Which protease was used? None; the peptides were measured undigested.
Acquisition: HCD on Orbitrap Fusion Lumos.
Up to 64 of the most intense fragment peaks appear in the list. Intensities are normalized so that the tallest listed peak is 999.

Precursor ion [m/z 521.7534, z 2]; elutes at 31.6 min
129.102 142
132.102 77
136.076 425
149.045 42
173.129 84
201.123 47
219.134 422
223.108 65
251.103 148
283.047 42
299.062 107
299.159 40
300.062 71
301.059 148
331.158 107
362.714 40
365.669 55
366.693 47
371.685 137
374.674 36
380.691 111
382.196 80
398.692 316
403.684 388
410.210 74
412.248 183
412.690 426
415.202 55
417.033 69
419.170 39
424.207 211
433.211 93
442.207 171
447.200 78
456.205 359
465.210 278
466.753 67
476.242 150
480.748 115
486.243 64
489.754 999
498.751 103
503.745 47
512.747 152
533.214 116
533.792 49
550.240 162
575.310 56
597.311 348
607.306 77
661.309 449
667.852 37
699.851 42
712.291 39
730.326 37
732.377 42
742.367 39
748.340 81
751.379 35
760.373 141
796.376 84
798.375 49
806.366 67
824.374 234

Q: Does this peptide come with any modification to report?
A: Yes, oxidation on M1.

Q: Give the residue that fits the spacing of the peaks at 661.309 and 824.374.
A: Subtraction gives 163.065, which matches the residue mass of tyrosine (Y) (163.063).

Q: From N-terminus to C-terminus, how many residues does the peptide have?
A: It has 9 residues.

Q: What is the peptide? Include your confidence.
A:
1. M(ox)RDGGKYSL, probability 99%

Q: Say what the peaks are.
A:
132.102,y1
136.076,Imm-Y
201.123,y2-H2O
219.134,y2
331.158,b6++
382.196,y3
403.684,b7-H2O++
412.690,b7++
419.170,b3
447.200,b8-H2O++
456.205,b8++
489.754,p-CH4SO++
512.747,p-H2O++
533.214,b5
597.311,b6-CH4SO
607.306,y6-NH3
661.309,b6
760.373,b7-CH4SO
796.376,a7
806.366,b7-H2O
824.374,b7

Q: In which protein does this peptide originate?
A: NCK-interacting protein with SH3 domain (NCKIPSD, Q9NZQ3), residues 79 to 87.

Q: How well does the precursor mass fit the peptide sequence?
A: The deviation from the calculated m/z of 521.7529 is +0.9 ppm.